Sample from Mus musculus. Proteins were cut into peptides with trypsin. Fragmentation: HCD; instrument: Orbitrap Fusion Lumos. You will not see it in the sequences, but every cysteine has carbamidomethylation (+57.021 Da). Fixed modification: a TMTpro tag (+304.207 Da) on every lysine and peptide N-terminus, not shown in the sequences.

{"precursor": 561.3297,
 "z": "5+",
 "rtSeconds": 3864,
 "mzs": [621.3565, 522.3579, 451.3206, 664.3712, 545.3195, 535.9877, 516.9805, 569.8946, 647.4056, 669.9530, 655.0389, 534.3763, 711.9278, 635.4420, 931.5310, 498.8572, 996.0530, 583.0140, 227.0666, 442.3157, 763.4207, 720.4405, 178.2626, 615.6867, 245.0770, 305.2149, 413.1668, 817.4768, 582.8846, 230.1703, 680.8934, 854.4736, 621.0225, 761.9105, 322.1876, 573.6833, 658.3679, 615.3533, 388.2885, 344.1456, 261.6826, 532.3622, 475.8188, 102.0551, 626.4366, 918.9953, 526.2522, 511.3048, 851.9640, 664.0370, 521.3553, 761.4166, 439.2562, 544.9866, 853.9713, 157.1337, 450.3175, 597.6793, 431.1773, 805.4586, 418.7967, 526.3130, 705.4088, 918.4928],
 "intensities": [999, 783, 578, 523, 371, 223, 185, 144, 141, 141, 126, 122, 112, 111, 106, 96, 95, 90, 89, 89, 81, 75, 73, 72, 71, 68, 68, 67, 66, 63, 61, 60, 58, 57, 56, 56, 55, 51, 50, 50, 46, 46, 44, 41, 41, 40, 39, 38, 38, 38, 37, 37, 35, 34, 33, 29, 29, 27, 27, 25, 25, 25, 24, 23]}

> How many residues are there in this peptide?
The peptide has 17 residues.

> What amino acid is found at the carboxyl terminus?
Lysine (K).

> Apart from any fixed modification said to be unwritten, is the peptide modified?
Yes, namely oxidation on M8.

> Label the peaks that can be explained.
m/z 451.3206: y1+ +K
m/z 522.3579: y2+ +A
m/z 261.6826: y2++
m/z 635.4420: y3+ +I
m/z 418.7967: b2++ +VK
m/z 475.8188: b3++ +N
m/z 532.3622: b4++ +L
m/z 582.8846: b5++ +T
m/z 647.4056: b6++ +E
m/z 711.9278: b7++ +E
m/z 918.4928: y14-NH3++
m/z 102.0551: imm E
m/z 305.2149: cleaved tag
m/z 918.9953: y14-NH3++ 13C

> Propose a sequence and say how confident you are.
VKNLTEEM[+15.9949]AGLDEIIAK
Estimated confidence: 99%
Competing matches: none

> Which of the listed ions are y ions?
y1, y2 and y3.

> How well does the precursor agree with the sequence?
By calculation the m/z is 561.3279, which means an error of +3.2 ppm.